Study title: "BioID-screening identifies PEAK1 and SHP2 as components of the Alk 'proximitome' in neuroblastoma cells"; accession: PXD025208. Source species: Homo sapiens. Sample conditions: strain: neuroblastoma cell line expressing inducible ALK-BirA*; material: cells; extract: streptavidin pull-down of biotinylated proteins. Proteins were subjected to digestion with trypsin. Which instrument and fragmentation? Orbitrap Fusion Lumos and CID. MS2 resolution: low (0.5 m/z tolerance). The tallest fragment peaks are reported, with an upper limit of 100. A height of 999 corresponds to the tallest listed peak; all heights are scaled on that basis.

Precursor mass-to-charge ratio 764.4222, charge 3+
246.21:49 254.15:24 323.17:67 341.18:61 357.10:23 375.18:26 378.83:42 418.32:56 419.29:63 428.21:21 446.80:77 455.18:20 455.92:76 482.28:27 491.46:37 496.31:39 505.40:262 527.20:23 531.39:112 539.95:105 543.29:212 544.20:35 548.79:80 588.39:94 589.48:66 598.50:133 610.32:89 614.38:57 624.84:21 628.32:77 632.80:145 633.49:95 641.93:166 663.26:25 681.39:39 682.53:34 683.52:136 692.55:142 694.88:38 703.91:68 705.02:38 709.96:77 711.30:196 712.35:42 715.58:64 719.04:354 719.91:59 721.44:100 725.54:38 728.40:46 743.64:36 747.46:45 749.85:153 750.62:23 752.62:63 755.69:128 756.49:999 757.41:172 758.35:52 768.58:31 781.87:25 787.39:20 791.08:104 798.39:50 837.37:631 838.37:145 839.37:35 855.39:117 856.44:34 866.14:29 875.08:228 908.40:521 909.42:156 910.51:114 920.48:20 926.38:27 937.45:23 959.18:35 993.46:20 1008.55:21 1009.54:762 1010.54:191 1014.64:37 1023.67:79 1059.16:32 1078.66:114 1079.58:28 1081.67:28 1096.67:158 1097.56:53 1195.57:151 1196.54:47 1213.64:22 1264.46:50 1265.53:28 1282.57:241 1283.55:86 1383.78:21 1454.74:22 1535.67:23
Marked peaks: y2 at 246.21 | y3 at 375.18 | y5 at 543.29 | y6 at 614.38 | y7 at 711.30 | y8 at 798.39 | y9 at 855.39 | y10 at 926.38 | y12 at 1213.64 | y13 at 1282.57 | y13^2 at 641.93 | y16 at 1535.67 | y16^2 at 768.58 | y20^2 at 937.45 | b1 at 418.32 | b2 at 531.39 | b3 at 588.39 | b5 at 756.49 | b8 at 1009.54 | b9 at 1078.66 | b9^2 at 539.95 | b11^2 at 683.52 | b12^2 at 719.04 | b13^2 at 747.46 | b14^2 at 791.08 | b16^2 at 875.08 | b18^2 at 959.18 | b19^2 at 1023.67 | b20^2 at 1059.16 | y9-H2O at 837.37 | y10-H2O at 908.40 | y12-H2O at 1195.57 | y12-H2O^2 at 598.50 | y11-H2O^2 or b8^2 at 505.40 | b10^2 or y13-H2O^2 at 632.80 | y5 isotope at 544.20 | y7 isotope at 712.35 | b5 isotope at 757.41 | y9 isotope at 856.44 | y10-H2O isotope at 909.42 | b8 isotope at 1010.54 | b9 isotope at 1079.58 | y13 isotope at 1283.55
Suggested sequence: [TMTpro]-LLGPAPGVS[Dehydrated]WTAGSPAPAEAR (confidence 60%); else [TMTpro]-LLGPAPGVSWT[Dehydrated]AGSPAPAEAR (confidence 15%)
These differ only in where the modification sits.
Measured neutral mass: 2290.245 Da